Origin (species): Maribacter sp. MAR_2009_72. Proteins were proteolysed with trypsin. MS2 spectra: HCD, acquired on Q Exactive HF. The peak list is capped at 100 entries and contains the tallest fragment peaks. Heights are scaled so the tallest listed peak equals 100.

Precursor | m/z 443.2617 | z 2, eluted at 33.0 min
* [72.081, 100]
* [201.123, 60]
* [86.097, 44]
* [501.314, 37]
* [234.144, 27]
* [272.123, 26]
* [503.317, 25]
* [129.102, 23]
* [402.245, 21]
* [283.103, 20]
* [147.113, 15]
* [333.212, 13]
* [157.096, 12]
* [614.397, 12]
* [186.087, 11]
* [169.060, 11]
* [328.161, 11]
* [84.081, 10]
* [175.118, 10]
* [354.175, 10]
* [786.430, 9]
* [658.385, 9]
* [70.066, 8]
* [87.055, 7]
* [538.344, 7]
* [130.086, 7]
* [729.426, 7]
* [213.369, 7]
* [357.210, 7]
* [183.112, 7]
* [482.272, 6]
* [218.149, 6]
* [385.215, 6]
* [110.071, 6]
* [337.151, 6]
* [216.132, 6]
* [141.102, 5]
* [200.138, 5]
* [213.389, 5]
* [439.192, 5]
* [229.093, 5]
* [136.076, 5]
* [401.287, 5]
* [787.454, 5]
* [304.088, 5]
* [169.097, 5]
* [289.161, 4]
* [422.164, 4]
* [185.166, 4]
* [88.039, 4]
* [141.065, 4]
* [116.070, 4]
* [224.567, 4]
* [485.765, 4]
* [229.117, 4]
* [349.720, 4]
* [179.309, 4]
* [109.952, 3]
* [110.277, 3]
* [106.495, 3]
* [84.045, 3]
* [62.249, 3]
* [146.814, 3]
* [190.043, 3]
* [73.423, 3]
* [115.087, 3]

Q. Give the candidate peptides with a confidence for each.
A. VGDIVINR, near certain

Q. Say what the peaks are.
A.
| m/z | ion |
|---|---|
| 72.08 | imm V |
| 86.10 | imm L/I |
| 87.06 | imm N |
| 88.04 | imm D |
| 129.10 | a2 |
| 157.10 | b2 |
| 175.12 | y1 |
| 201.12 | internal DI-CO |
| 229.12 | internal DI |
| 272.12 | b3 |
| 289.16 | y2 |
| 402.25 | y3 |
| 501.31 | y4 |
| 614.40 | y5 |
| 729.43 | y6 |